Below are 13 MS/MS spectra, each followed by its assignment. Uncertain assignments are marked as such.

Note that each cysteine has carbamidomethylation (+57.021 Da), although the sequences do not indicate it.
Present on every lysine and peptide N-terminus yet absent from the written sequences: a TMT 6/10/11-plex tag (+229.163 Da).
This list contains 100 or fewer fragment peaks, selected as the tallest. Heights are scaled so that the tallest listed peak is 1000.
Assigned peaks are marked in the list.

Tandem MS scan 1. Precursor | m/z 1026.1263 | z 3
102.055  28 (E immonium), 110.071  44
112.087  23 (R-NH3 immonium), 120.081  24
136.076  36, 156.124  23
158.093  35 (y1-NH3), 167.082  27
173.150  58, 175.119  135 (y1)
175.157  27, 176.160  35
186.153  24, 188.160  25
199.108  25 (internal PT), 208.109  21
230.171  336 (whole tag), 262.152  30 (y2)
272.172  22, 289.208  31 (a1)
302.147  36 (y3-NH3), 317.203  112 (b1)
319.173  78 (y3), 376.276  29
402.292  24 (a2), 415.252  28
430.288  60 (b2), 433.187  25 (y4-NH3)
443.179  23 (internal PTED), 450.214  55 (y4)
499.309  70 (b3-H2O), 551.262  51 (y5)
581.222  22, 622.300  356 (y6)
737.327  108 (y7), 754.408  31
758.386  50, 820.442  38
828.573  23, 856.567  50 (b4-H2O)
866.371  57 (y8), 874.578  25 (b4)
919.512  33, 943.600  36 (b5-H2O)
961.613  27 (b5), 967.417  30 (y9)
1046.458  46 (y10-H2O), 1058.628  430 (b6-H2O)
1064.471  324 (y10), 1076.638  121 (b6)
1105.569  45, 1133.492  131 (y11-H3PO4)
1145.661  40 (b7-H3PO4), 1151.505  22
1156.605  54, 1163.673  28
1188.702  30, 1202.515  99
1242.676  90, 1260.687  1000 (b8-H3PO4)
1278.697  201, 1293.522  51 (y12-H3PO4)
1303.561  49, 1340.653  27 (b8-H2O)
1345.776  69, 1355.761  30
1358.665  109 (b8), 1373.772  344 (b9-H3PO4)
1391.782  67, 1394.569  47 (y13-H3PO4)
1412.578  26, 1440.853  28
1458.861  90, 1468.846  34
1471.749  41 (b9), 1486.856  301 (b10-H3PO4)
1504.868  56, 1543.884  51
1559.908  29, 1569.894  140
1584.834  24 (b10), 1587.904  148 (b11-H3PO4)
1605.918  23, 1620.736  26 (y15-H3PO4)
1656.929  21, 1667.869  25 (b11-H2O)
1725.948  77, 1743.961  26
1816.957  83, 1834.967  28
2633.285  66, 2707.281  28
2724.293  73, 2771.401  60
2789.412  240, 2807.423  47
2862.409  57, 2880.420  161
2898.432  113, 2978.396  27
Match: SLSKSDS(ph)DLLTCS(ph)PTEDATMGSR, probability 0.70; else SLSKS(ph)DSDLLTCS(ph)PTEDATMGSR, probability 0.15; else SLS(ph)KSDSDLLTCS(ph)PTEDATMGSR, probability 0.10
The site of the modification is ambiguous.
Protein's organism: Homo sapiens

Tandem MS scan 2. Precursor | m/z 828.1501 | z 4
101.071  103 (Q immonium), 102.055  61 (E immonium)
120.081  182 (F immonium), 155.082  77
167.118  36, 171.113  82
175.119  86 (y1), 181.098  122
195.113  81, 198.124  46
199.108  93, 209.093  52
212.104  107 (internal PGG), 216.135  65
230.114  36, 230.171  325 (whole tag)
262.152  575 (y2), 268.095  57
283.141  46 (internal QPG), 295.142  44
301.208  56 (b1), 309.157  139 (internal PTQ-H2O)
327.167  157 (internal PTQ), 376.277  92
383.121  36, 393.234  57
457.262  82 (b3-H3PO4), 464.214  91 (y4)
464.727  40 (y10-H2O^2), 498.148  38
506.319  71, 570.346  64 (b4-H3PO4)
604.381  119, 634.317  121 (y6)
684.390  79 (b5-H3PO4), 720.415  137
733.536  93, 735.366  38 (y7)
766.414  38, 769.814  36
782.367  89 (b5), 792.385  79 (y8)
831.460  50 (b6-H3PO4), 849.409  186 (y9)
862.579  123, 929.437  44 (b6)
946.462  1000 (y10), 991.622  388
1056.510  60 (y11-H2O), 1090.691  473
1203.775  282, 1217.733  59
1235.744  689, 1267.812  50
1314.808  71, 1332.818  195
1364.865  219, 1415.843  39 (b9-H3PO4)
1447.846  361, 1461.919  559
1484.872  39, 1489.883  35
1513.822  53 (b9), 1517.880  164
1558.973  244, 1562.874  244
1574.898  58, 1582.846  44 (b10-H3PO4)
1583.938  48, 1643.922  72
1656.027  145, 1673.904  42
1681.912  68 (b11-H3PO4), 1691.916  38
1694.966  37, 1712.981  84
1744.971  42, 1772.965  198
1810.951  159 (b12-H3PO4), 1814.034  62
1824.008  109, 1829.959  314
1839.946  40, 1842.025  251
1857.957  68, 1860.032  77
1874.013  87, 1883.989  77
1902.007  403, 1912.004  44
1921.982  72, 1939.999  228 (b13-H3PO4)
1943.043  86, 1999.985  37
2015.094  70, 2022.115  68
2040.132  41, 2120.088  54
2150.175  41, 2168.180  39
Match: ASS(ph)LNFLNKS(ph)VEEPTQPGGTGLSDSR, probability 0.60; else AS(ph)SLNFLNKS(ph)VEEPTQPGGTGLSDSR, probability 0.35
The site of the modification is ambiguous.
Protein's organism: Homo sapiens

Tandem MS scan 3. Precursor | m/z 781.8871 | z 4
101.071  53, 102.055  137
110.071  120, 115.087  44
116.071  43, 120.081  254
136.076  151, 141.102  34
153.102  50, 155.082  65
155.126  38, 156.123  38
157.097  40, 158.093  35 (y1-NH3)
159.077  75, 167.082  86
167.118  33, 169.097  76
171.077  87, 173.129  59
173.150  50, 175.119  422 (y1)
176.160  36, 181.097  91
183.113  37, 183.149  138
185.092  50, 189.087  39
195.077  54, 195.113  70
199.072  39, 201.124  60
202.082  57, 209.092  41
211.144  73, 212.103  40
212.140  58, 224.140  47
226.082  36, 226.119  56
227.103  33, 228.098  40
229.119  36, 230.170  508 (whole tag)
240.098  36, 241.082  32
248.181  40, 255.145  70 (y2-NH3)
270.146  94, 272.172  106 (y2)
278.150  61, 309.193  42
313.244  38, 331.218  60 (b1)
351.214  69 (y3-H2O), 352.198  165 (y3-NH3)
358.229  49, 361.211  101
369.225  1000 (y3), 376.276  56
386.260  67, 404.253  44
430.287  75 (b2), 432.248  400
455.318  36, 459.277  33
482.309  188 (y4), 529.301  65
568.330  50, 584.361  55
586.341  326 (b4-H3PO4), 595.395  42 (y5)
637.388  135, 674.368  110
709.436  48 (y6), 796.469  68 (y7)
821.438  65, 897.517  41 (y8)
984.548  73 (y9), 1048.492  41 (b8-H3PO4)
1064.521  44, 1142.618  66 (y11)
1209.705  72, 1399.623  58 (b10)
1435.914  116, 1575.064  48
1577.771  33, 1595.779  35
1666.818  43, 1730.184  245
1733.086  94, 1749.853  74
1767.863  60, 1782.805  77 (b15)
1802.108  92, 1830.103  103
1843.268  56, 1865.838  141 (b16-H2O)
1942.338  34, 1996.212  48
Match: TVSS(ph)PPTS(ph)PRPGSAATVSASTSNIIPPR, probability 0.60; else TVS(ph)SPPTS(ph)PRPGSAATVSASTSNIIPPR, probability 0.15; else TVSS(ph)PPT(ph)SPRPGSAATVSASTSNIIPPR, probability 0.10
The site of the modification is ambiguous.
Protein's organism: Homo sapiens

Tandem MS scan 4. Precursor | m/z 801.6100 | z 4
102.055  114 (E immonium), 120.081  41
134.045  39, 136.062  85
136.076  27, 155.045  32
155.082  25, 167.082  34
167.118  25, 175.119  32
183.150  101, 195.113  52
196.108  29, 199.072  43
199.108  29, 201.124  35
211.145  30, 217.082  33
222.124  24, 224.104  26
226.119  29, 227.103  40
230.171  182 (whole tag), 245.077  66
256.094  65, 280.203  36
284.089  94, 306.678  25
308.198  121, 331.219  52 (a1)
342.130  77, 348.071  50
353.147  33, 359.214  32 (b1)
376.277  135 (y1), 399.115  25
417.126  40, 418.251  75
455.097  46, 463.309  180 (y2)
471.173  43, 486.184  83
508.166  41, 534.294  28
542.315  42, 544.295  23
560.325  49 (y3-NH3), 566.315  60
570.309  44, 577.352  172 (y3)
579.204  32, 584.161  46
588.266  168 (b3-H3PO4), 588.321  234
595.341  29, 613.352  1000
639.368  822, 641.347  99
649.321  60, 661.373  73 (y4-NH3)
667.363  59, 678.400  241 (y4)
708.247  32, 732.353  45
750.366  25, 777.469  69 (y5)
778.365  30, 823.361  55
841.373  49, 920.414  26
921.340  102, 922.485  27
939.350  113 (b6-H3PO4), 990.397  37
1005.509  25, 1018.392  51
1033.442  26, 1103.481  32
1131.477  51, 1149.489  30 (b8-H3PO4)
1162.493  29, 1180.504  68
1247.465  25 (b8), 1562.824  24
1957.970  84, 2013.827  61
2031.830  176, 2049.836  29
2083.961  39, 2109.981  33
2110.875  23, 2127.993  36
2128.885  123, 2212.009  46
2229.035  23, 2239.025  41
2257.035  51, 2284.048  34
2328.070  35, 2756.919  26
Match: ECS(ph)PSS(ph)PLPPLPEDEEGSEVTNSK, probability 0.65; else ECS(ph)PS(ph)SPLPPLPEDEEGSEVTNSK, probability 0.15; else ECSPS(ph)S(ph)PLPPLPEDEEGSEVTNSK, probability 0.05
The site of the modification is ambiguous.
Protein's organism: Homo sapiens

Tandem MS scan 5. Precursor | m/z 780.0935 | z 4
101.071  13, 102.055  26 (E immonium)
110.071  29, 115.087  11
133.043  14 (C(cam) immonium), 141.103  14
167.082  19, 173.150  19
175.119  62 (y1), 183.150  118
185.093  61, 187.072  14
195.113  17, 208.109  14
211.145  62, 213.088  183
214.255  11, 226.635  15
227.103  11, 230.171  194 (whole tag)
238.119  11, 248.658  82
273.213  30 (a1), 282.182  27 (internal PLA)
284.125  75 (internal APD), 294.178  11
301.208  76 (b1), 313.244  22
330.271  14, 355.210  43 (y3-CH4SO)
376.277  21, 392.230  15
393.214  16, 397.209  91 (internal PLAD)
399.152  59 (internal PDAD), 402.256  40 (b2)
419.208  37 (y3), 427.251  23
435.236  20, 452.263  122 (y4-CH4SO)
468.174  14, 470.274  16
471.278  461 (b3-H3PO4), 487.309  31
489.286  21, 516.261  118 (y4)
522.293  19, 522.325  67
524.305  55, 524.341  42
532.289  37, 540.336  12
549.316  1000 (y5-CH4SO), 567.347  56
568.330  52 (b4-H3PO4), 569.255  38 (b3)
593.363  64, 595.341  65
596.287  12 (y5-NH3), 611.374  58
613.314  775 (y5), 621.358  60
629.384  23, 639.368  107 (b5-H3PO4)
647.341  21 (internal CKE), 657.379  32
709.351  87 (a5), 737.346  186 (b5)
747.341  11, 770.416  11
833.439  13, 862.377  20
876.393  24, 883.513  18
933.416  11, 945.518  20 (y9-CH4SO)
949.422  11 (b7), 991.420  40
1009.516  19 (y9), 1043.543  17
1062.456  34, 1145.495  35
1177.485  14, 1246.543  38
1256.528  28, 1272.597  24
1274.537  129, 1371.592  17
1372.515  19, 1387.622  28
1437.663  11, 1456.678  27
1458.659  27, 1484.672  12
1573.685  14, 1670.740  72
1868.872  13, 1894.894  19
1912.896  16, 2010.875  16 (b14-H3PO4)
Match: ATS(ph)PAPDADS(ph)CCKEPLADPPPM(ox)R, probability 0.98
Protein's organism: Homo sapiens

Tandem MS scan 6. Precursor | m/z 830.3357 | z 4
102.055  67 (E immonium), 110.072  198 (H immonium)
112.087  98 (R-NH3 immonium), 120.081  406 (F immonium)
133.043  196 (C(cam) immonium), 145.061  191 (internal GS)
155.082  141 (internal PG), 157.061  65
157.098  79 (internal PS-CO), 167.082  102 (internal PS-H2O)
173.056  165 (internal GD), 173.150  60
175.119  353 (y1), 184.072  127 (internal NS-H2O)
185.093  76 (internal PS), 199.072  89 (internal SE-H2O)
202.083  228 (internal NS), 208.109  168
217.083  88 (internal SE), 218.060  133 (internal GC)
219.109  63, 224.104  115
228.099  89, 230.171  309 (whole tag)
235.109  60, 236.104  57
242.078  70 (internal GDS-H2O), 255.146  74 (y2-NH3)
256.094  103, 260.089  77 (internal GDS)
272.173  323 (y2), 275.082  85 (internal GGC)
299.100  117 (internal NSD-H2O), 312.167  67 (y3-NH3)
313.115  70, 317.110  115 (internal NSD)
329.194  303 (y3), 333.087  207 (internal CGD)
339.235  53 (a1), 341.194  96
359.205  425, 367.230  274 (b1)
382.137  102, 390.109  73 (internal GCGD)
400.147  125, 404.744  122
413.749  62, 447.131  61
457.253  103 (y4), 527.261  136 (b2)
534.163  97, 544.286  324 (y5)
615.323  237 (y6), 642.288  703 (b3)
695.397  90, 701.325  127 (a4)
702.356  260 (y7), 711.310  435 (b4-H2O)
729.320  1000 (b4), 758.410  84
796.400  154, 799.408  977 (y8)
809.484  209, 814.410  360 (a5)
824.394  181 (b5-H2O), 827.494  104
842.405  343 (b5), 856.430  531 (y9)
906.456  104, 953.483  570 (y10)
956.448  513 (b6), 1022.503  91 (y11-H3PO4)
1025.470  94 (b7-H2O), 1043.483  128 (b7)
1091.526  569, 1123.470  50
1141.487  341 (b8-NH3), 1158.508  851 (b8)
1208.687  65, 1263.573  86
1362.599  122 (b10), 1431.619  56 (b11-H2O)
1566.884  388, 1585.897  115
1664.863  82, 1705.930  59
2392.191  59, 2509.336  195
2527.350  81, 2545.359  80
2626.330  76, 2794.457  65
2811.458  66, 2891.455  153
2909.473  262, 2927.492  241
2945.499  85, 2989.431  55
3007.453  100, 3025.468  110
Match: HCDSINSDFGSESGGCGDSS(ph)PGPSASQGPR, probability 0.75; else HCDSINSDFGSES(ph)GGCGDSSPGPSASQGPR, probability 0.10; else HCDSINSDFGSESGGCGDS(ph)SPGPSASQGPR, probability 0.05; else HCDSINSDFGS(ph)ESGGCGDSSPGPSASQGPR, probability 0.05
The site of the modification is ambiguous.
Protein's organism: Homo sapiens

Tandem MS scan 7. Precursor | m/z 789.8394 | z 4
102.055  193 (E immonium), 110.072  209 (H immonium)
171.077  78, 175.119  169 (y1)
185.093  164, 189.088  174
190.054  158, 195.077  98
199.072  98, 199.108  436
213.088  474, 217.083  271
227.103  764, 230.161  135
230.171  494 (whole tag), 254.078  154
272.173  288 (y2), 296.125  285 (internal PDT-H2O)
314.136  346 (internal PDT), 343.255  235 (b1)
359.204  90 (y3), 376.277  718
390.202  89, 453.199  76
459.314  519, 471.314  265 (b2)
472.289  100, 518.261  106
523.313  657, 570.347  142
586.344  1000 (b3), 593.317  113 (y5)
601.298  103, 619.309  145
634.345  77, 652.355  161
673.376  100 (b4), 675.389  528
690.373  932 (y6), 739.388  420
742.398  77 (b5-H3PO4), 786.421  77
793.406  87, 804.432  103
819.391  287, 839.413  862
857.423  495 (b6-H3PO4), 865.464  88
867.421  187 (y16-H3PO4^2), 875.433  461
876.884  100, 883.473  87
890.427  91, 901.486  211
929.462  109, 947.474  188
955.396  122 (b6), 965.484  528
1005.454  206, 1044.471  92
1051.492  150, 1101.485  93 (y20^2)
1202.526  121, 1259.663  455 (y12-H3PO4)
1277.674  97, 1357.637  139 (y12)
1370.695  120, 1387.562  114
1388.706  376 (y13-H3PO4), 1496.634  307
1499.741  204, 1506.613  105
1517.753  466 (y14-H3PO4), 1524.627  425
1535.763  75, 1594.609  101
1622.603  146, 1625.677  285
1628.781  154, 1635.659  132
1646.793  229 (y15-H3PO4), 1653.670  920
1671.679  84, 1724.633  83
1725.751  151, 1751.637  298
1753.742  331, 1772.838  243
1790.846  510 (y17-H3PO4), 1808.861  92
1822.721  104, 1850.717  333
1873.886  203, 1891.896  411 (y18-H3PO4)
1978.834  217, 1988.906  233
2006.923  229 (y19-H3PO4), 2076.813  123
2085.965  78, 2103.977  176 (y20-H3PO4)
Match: LQDSS(ph)DPDTGSEEEGSSRLS(ph)PPHSPR, probability 0.55; else LQDSS(ph)DPDTGSEEEGSS(ph)RLSPPHSPR, probability 0.15; else LQDSS(ph)DPDTGSEEEGS(ph)SRLSPPHSPR, probability 0.15; else LQDSS(ph)DPDTGS(ph)EEEGSSRLSPPHSPR, probability 0.05
The site of the modification is ambiguous.
Protein's organism: Homo sapiens

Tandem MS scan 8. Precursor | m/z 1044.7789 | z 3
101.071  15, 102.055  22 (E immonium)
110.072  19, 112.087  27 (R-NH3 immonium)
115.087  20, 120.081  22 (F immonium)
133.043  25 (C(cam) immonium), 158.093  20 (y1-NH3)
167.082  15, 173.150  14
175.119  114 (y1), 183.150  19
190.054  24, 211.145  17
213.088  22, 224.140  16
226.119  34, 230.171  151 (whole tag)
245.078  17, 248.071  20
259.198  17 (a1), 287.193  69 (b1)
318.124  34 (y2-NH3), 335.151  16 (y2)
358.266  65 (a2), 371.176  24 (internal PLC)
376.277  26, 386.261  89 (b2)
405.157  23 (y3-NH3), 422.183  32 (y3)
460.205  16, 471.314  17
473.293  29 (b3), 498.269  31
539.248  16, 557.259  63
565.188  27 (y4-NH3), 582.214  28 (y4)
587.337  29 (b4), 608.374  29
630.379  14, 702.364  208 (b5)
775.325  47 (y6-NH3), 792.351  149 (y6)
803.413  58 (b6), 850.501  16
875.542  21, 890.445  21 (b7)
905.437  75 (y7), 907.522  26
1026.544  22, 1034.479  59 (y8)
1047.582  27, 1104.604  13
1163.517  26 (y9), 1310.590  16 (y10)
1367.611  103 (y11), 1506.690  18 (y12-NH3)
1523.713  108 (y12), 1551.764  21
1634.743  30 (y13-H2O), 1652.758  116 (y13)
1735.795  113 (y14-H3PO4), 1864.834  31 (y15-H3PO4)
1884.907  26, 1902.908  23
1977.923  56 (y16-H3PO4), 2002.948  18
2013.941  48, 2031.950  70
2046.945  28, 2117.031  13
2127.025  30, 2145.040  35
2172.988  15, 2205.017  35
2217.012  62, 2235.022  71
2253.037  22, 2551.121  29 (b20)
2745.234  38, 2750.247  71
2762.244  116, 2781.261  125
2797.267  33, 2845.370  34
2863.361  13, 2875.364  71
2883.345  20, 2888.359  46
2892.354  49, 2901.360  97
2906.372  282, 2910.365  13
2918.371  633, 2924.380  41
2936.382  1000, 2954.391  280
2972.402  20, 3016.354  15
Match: GVSNDTSS(ph)LET(ph)ERGFEELPLCSCR, probability 0.95
Protein's organism: Homo sapiens

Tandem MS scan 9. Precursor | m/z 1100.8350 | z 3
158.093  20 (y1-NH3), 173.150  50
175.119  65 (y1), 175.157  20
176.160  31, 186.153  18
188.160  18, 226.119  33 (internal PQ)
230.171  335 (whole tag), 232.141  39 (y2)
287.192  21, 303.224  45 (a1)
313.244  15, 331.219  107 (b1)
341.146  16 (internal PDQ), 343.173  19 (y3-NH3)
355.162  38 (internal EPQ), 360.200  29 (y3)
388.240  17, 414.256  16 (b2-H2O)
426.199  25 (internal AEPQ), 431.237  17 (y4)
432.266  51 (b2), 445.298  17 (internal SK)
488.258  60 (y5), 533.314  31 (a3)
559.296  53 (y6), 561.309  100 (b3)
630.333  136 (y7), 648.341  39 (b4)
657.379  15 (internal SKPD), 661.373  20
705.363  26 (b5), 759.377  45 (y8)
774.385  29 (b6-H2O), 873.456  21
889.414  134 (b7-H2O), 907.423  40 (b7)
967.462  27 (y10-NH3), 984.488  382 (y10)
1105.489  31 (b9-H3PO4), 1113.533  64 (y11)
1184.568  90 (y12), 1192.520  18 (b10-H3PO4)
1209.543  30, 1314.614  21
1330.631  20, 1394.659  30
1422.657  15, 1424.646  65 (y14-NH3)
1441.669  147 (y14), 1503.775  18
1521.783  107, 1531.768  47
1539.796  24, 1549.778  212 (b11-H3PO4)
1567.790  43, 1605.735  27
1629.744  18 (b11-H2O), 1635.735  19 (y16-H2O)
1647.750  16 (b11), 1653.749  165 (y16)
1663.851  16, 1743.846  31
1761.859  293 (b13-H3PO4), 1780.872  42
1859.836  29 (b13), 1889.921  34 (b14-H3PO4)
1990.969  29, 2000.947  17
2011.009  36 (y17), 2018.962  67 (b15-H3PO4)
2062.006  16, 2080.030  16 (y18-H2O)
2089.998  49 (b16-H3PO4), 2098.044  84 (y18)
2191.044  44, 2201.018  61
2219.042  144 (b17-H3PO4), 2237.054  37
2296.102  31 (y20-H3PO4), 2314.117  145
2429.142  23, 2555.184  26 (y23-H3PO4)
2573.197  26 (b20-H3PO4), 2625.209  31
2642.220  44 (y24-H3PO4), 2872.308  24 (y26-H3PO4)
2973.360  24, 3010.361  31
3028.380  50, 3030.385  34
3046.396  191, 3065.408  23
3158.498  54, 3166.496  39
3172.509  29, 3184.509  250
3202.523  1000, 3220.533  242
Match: TTESGSDS(ph)ESKPDQEAEPQEAAGAQGR, probability 0.45; else TTESGS(ph)DSESKPDQEAEPQEAAGAQGR, probability 0.45; else TTESGSDSES(ph)KPDQEAEPQEAAGAQGR, probability 0.05
The site of the modification is ambiguous.
Protein's organism: Homo sapiens

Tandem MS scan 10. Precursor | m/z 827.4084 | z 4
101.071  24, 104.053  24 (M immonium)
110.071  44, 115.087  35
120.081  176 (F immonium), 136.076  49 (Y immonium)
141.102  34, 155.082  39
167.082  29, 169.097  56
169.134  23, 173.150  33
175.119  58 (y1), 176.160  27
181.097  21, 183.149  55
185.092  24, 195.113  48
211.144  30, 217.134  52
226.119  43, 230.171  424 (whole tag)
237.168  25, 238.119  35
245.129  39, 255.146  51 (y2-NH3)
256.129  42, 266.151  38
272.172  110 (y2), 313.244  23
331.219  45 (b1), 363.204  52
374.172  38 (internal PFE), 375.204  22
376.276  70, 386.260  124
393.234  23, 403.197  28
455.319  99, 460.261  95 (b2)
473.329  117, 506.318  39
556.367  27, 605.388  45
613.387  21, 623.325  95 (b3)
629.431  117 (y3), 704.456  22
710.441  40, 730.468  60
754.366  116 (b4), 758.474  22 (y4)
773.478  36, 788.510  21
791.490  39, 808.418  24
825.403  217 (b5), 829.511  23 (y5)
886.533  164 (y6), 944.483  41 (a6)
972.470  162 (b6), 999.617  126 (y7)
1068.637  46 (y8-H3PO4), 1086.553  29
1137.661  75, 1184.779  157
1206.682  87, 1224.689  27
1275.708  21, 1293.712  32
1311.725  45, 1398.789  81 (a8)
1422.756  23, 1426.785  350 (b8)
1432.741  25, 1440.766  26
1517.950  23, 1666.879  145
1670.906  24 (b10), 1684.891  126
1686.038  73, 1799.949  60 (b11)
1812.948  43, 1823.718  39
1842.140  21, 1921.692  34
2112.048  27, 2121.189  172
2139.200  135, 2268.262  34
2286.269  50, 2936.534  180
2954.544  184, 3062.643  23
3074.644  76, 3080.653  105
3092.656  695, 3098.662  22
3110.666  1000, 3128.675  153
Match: TEYMAFPKPFES(ph)SSS(ph)IGAEKPR, probability 0.35; else TEYMAFPKPFESSS(ph)S(ph)IGAEKPR, probability 0.30; else TEYMAFPKPFESS(ph)SS(ph)IGAEKPR, probability 0.25
The site of the modification is ambiguous.
Protein's organism: Homo sapiens

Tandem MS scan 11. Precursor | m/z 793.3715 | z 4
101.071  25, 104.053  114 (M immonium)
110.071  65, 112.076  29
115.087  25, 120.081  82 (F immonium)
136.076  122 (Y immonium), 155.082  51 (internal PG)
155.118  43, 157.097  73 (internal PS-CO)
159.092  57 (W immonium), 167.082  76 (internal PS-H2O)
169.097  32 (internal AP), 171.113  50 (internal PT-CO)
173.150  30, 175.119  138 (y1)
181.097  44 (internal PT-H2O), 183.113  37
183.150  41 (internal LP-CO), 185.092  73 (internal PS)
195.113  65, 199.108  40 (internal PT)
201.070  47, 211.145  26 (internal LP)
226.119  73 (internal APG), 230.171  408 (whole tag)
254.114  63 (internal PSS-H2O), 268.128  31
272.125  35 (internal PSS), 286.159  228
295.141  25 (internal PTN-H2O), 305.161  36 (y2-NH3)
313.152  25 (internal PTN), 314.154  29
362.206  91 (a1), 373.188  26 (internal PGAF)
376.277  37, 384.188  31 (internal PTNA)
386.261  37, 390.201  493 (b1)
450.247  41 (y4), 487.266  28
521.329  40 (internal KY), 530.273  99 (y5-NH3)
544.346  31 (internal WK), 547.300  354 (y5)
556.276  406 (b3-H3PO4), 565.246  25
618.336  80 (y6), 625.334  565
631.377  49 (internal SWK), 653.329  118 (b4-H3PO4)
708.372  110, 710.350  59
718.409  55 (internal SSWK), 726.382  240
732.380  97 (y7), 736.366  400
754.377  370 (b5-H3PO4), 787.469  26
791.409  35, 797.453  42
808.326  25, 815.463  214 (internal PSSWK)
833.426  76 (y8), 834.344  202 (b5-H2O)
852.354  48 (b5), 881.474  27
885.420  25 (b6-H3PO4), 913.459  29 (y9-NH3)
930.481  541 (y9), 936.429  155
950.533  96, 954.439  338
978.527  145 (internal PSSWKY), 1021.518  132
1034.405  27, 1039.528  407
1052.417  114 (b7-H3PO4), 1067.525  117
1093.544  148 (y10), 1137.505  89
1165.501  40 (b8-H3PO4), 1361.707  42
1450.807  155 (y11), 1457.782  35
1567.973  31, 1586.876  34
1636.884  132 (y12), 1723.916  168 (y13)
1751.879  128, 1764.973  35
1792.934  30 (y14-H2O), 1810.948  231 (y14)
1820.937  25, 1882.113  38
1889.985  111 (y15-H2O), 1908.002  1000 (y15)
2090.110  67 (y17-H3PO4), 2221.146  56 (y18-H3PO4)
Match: CPS(ph)PTMS(ph)LPSSWKYPTNAPGAFR, probability 0.99
Protein's organism: Homo sapiens

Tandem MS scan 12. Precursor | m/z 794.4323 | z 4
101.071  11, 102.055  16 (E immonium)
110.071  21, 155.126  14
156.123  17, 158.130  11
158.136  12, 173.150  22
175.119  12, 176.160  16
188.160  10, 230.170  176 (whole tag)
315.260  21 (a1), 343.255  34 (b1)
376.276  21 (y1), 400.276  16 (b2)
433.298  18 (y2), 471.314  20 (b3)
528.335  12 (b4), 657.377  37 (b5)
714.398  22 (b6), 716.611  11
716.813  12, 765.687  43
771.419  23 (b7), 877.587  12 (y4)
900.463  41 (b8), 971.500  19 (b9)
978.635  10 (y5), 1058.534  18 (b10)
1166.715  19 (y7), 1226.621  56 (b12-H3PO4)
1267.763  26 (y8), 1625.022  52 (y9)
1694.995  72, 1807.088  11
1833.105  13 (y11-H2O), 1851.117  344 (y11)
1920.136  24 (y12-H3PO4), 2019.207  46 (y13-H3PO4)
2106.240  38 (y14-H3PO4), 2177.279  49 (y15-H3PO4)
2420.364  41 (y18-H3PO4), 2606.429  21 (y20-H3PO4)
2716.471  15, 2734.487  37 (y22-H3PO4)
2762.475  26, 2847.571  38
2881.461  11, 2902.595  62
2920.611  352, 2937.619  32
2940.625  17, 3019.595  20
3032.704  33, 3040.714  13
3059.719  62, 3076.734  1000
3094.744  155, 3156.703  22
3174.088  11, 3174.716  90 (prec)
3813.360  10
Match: LGAGEGGEASVS(ph)PEKTSTTSKGK, probability 0.99
Protein's organism: Homo sapiens

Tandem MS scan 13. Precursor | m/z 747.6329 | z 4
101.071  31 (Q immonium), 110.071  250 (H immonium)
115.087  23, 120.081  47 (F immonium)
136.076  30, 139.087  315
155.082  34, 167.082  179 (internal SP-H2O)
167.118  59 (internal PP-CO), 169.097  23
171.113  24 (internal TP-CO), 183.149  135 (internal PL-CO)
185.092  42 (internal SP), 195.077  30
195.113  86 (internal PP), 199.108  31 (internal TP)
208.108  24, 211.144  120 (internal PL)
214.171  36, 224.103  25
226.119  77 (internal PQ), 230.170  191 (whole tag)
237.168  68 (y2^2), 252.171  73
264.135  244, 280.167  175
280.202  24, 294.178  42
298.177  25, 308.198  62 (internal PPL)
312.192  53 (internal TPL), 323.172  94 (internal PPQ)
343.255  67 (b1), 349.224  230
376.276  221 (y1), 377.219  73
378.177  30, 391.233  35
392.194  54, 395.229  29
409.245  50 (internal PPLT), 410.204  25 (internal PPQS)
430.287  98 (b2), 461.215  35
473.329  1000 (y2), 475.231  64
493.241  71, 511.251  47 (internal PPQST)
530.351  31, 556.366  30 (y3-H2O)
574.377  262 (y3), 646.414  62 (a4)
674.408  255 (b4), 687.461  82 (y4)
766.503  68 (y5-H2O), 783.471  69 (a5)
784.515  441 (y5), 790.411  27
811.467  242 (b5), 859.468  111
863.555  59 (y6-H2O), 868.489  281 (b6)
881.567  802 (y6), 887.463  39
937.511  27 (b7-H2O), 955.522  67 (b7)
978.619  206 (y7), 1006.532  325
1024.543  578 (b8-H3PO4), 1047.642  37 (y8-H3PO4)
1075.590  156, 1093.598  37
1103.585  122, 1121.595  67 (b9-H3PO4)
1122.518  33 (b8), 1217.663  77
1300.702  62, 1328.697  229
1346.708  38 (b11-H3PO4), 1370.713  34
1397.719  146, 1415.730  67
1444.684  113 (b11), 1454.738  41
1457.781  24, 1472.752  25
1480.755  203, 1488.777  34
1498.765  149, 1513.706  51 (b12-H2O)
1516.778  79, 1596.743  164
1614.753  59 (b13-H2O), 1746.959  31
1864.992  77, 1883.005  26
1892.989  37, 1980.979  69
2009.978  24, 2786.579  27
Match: LSPFHGSS(ph)PPQSTPLS(ph)PPPLTPK, probability 0.40; else LSPFHGSS(ph)PPQST(ph)PLSPPPLTPK, probability 0.30; else LSPFHGSS(ph)PPQS(ph)TPLSPPPLTPK, probability 0.30
The site of the modification is ambiguous.
Protein's organism: Homo sapiens

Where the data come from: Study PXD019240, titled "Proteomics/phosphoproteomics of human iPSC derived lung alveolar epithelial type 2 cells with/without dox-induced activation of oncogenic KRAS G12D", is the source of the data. The sample was prepared from Homo sapiens. Tryptic digestion, TMT 10-plex labelling of eight samples, pooling, basic reversed-phase HPLC into 12 fractions; each fraction analysed directly for proteome and after phosphopeptide enrichment; HCD on Q Exactive HF-X; MaxQuant/Andromeda peak lists. Protease used: trypsin. Instrument = Q Exactive HF-X. Peaks come from MaxQuant's processed lists, in which most multiply charged fragments are given as 1+.